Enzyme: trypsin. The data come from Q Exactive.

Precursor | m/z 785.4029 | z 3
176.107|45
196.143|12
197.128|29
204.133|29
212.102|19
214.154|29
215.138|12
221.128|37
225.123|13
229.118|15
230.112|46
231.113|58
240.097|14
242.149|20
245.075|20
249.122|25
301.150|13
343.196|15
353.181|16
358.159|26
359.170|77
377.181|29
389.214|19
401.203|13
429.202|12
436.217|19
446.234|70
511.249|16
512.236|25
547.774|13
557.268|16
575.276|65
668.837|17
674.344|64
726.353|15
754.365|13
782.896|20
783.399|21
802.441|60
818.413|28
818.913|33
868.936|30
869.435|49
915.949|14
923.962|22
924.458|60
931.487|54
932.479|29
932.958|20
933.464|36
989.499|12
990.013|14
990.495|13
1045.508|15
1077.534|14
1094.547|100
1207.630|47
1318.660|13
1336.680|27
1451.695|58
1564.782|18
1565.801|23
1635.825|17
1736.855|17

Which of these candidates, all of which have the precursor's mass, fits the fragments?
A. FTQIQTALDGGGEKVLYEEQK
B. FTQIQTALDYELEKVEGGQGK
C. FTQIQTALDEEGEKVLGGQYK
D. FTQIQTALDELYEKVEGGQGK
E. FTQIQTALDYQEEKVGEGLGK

Pick D, FTQIQTALDELYEKVEGGQGK. Per candidate, the matched b and y ions number 14 for A, 21 for B, 15 for C, 24 for D and 15 for E.

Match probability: 99%
Peak identities: 204.133 = y2+, 212.102 = internal TQ-H2O, 214.154 = internal QI-CO, 221.128 = a2+, 229.118 = internal LD, 230.112 = internal TQ, 231.113 = b2-H2O+, 242.149 = internal QI, 245.075 = internal DE, 249.122 = b2+, 301.150 = internal QTA, 343.196 = internal TQI, 358.159 = internal LDE, 359.170 = b3-H2O+, 377.181 = b3+, 389.214 = y4+, 401.203 = internal TALD, 446.234 = y5+, 547.774 = y10++, 557.268 = y6-H2O+, 575.276 = y6+, 668.837 = y12++, 674.344 = y7+, 726.353 = y13++, 782.896 = y14++, 783.399 = y14++ isotope, 802.441 = y8+, 818.413 = y15++, 818.913 = y15++ isotope, 868.936 = y16++, 869.435 = y16++ isotope, 923.962 = y17-H2O++, 924.458 = y17-NH3++, 931.487 = y9+, 932.958 = y17++, 933.464 = y17++ isotope, 989.499 = y18++, 1094.547 = y10+, 1207.630 = y11+, 1318.660 = y12-H2O+, 1336.680 = y12+, 1451.695 = y13+, 1564.782 = y14+, 1635.825 = y15+, 1736.855 = y16+